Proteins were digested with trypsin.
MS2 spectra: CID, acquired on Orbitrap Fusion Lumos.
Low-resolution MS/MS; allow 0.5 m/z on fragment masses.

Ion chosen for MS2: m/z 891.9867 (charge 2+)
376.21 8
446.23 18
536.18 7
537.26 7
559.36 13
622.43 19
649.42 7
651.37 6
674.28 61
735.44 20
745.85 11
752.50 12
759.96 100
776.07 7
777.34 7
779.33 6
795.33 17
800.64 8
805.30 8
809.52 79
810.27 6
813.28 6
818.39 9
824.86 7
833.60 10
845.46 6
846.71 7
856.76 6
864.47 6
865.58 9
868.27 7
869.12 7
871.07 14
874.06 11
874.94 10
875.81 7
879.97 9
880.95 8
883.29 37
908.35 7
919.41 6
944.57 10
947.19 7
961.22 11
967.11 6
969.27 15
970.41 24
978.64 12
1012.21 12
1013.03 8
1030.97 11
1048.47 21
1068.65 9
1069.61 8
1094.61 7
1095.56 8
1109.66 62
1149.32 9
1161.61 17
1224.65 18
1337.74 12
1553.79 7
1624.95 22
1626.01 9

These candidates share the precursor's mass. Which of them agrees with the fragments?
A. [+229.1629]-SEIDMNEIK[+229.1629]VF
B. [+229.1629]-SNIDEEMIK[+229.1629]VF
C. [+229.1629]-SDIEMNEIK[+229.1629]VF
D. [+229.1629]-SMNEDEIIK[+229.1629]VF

Which one? A, [+229.1629]-SEIDMNEIK[+229.1629]VF.

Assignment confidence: 99%
Marked peaks: 446.23 [b2] | 559.36 [b3] | 622.43 [y3] | 674.28 [b4] | 735.44 [y4] | 759.96 [b9^2] | 777.34 [a5] | 805.30 [b5] | 809.52 [b10^2] | 864.47 [y5] | 883.29 [prec-18^2] | 919.41 [b6] | 978.64 [y6] | 1048.47 [b7] | 1109.66 [y7] | 1161.61 [b8] | 1224.65 [y8] | 1337.74 [y9]